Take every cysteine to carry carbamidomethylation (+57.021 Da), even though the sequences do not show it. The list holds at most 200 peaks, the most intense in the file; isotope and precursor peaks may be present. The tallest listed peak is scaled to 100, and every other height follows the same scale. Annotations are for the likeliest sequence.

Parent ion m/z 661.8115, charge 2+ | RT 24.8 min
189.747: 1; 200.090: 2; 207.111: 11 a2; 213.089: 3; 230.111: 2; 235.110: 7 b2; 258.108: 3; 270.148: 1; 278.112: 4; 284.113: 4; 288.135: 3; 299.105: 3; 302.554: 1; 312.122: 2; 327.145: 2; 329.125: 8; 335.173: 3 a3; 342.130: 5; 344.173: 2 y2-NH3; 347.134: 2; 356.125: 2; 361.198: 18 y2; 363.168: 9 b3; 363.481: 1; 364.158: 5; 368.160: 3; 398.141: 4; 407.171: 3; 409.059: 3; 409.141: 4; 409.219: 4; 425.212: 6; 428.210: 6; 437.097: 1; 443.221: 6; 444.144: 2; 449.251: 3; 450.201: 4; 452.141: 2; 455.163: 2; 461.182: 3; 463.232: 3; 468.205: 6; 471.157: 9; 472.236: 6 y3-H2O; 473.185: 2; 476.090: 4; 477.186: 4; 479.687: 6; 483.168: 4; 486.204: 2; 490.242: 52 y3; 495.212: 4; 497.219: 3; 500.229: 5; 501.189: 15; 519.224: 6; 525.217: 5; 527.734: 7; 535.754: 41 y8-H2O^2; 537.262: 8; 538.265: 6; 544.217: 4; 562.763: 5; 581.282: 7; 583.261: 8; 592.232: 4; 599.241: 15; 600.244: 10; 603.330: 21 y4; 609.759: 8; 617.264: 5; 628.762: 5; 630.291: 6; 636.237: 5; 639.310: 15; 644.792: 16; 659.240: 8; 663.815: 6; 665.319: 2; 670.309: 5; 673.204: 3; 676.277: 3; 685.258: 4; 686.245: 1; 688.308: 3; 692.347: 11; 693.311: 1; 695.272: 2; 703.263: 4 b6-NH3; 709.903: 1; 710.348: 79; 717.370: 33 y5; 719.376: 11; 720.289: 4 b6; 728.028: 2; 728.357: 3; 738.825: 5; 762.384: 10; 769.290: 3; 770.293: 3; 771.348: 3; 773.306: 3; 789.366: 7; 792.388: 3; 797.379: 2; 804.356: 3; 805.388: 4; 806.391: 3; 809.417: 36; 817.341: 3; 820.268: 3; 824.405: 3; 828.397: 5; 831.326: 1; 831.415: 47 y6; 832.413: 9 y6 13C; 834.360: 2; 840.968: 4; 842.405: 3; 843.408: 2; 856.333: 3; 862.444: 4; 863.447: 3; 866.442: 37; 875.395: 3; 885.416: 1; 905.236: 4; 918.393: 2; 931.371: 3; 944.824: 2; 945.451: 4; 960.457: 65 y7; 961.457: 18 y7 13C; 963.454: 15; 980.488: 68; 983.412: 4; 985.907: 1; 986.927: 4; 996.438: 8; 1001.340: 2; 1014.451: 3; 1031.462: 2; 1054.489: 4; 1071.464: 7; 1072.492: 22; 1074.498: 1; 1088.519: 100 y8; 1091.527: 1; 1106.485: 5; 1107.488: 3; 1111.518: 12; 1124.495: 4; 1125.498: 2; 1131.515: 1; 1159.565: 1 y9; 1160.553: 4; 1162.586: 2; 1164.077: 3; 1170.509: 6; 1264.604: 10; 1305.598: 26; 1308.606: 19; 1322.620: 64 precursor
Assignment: YAQENNIEWR
Probability correct: 99%
PTMs: none | Formula: C58H83N17O19 | Calculated monoisotopic mass: 1321.6051 Da | Mass error: +2.5 ppm | Source protein: tRNA(Ile)-lysidine synthase (tilS, A0A1M5PZZ2) | Residues: 199-208 | Protein's organism: Flavobacterium johnsoniae

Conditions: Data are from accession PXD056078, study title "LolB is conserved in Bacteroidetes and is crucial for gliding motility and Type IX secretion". Species of origin: Flavobacterium johnsoniae. Protein digestion was performed with trypsin. The experiment used timsTOF Pro as its mass spectrometer.